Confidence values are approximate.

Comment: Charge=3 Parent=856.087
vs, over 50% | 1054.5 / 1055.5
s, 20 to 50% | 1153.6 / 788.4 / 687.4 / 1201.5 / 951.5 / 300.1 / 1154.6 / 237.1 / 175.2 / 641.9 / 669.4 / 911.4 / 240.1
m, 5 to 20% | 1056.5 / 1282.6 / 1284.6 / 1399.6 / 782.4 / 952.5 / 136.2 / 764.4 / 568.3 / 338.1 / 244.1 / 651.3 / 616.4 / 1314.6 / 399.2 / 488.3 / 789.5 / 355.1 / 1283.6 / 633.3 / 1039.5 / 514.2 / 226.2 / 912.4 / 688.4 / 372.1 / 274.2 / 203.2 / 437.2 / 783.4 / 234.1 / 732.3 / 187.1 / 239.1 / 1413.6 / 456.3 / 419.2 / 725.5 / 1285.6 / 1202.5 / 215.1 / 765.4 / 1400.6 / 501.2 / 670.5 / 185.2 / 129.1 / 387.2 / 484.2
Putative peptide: VHTVMTLEQQDMVCYTAQTLVR
Estimated confidence: high, 99%
Cleavages seen: 20 of 21; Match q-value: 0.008; Protein's organism: Homo sapiens; Precursor neutral mass: 2565.239 Da
Fragment annotation:
136.2: imm(Y)
175.2: y1
237.1: b2
274.2: y2
338.1: b3
387.2: y3
419.2: b4-H2O
437.2: b4
456.3: b8 2+
488.3: y4
568.3: b5
616.4: y5
641.9: b11 2+
651.3: b6-H2O
669.4: b6
670.5: b6 M+1
687.4: y6
688.4: y6 M+1
764.4: y13 2+ or b7-H2O
782.4: b7
783.4: b7 M+1
788.4: y7
789.5: y7 M+1
911.4: b8
912.4: b8 M+1
951.5: y8
952.5: y8 M+1
1039.5: b9
1054.5: y9
1055.5: y9 M+1
1153.6: y10
1154.6: y10 M+1
1282.6: b11
1283.6: b11 M+1
1284.6: y11
1285.6: y11 M+1
1399.6: y12
1400.6: y12 M+1
1413.6: b12

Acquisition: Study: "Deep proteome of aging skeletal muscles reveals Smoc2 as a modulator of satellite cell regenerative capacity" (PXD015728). Derived from Homo sapiens. The peptides come from proteins digested with trypsin. Instrument for these spectra: Orbitrap Fusion Lumos. Fragment tolerance: 0.5 m/z.